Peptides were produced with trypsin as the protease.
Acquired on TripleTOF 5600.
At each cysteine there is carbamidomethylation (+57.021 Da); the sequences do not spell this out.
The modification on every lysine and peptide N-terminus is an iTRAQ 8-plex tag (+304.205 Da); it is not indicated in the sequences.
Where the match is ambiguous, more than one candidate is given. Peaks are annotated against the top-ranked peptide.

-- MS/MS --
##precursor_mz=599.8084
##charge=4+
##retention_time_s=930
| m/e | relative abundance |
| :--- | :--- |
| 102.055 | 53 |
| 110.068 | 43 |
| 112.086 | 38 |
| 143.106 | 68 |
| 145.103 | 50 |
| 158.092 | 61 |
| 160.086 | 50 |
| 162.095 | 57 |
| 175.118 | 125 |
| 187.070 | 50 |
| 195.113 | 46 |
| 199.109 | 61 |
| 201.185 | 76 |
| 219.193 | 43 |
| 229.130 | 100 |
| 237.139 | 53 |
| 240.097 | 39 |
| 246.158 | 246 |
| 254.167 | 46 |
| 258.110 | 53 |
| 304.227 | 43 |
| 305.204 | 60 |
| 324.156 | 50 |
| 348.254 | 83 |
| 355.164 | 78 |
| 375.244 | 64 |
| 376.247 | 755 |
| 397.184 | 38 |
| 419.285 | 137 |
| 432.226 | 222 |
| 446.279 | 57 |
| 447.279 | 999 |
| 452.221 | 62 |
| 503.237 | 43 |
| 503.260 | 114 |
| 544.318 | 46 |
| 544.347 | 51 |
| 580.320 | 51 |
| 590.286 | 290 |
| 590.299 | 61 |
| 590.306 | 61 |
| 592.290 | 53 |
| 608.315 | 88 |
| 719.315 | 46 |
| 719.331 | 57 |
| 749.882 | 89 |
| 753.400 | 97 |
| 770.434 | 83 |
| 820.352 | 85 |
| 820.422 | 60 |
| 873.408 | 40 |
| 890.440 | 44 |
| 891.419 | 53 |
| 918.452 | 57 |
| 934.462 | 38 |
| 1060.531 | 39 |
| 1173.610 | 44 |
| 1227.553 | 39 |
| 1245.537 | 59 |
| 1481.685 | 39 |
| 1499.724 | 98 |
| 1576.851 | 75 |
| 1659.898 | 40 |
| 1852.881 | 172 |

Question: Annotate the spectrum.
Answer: imm(E) = 102.055, imm(R-NH3) = 112.086, y1-NH3 = 158.092, y1 = 175.118, internal GE = 187.070, internal PP = 195.113, y2-NH3 = 229.130, internal EQ-H2O = 240.097, y2 = 246.158, internal EQ = 258.110, internal PPE = 324.156, a1 = 348.254, b1 = 376.247, a2 = 419.285, y4 = 432.226, b2 = 447.279, y5 = 503.260, b3 = 544.347, y6 = 590.286, internal PEQPR = 608.315, y7 = 719.331, b11^2 = 753.400, b5 = 770.434, y9-H2O = 873.408, y9 = 891.419, y12-H2O = 1227.553, y14-NH3 = 1481.685, b12 = 1576.851, b13-H2O = 1659.898, y17 = 1852.881

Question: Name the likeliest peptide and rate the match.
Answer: AAPPEQPRPQEATESAGEAR - near certain

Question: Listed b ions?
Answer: b1, b2, b3, b5, b11 and b12.